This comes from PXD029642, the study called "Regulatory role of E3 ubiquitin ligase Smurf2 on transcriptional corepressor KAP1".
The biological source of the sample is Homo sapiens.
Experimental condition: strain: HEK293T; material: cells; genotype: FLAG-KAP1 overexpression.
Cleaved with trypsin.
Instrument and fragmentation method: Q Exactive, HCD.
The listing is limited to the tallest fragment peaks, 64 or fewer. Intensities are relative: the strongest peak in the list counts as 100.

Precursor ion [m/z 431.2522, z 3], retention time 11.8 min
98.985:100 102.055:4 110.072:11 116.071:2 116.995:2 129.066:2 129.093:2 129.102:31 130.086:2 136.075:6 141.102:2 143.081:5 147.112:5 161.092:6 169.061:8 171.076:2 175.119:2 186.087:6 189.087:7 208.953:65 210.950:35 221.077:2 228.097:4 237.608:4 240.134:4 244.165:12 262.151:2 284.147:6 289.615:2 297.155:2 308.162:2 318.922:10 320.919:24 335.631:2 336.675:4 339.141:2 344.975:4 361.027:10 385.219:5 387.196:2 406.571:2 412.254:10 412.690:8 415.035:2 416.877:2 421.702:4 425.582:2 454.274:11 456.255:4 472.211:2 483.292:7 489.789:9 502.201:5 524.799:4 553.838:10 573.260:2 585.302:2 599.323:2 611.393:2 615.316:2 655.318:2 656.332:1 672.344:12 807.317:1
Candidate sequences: {"GQKAPAQKAPAPK": "99%"}
PTMs: none; Formula: C57H98N18O16; Theoretical neutral mass: 1290.7408 Da; Intensity explained: 25%; Backbone bonds with an ion: 8 of 12; From protein: Large ribosomal subunit protein eL14 (RPL14, P50914); Residues: 197-209
Annotated peaks:
129.102: y(1)-H2O
130.086: y(1)-NH3
147.112: y(1)
169.061: b(2)-NH3
186.087: b(2)
244.165: y(2)
297.155: b(3)-NH3
385.219: b(4)
412.254: y(4)
425.582: precursor-NH3^3
454.274: y(9)^2
483.292: y(5)
489.789: y(10)^2
524.799: b(11)^2
553.838: y(11)^2
611.393: y(6)